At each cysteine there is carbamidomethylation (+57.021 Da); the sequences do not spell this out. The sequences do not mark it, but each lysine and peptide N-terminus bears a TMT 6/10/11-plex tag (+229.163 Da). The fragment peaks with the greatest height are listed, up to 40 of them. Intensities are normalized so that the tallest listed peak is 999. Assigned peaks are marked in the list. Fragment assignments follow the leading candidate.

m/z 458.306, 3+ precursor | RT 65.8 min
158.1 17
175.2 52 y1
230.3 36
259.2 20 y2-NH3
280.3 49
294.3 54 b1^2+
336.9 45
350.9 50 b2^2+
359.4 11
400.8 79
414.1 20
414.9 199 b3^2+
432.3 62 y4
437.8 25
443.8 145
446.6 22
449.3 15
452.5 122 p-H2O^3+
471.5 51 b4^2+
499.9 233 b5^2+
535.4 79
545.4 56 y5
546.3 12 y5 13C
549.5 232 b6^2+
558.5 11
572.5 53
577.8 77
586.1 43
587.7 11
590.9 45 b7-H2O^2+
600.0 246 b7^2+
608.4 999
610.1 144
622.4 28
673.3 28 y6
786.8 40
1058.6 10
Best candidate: KLQIGVTR (99%)
Modified residues: only the fixed ones
Intensity explained: 43%
Backbone bonds with an ion: 7 of 7
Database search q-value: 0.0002
Taxon: Paratrimastix pyriformis
Order not fixed by the main ion series: none

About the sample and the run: The biological source of the sample is Paratrimastix pyriformis. Recorded for this sample: material: cells; tmt channels: differential centrifugation subcellular fractions (LOPIT). Proteolytic enzyme: trypsin. Instrument: Orbitrap Fusion (fragmentation by CID). Expect fragment mass errors of up to 0.5 m/z.